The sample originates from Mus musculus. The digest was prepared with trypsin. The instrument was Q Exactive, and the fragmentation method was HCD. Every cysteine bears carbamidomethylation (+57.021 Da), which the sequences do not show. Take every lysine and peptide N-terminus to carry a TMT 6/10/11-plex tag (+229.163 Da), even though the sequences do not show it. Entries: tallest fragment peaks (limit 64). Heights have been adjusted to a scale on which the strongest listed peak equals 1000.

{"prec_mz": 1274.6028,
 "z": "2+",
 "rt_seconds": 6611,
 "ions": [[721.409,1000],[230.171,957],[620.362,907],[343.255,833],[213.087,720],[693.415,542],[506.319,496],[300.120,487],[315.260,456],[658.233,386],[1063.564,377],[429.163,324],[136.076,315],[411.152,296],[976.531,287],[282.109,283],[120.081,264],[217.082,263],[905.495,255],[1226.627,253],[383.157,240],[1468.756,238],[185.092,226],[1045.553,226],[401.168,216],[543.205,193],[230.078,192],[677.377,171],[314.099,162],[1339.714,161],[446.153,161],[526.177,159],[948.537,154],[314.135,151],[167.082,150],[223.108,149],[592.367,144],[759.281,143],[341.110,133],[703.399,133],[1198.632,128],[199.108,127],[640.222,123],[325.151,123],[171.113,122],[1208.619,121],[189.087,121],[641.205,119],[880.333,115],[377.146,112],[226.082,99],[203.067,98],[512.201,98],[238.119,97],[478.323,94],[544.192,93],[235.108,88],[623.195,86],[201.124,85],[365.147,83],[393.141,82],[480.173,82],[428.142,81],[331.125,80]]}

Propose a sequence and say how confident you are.
IYNTPSASYLEVTPDSENDFG (very high)

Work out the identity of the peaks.
b4 = 721.41; cleaved tag = 230.17; b3 = 620.36; b1 = 343.26; internal PD = 213.09; a4 = 693.42; b2 = 506.32; internal PDS = 300.12; a1 = 315.26; internal PDSEND = 658.23; b8 = 1063.56; internal PDSE = 429.16; immonium Y = 136.08; b7 = 976.53; internal PDS-18 = 282.11; immonium F = 120.08; internal SE = 217.08; b6 = 905.50; b9 = 1226.63; b11 = 1468.76; internal PS = 185.09; b8-18 = 1045.55; internal TPDS = 401.17; internal PDSEN = 543.21; internal ND = 230.08; b10 = 1339.71; internal DSEN = 446.15; a7 = 948.54; internal TPD = 314.14; internal PS-18 = 167.08; y2 = 223.11; a3 = 592.37; b4-18 = 703.40; a9 = 1198.63; internal TP = 199.11; internal TP-28 = 171.11; b9-18 = 1208.62; internal SE-28 = 189.09; y8 = 880.33; internal NDF = 377.15; internal DS = 203.07; a2 = 478.32; internal VT = 201.12; internal SEN = 331.13

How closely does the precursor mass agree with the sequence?
The error is +2.1 ppm, given a calculated m/z of 1274.6001.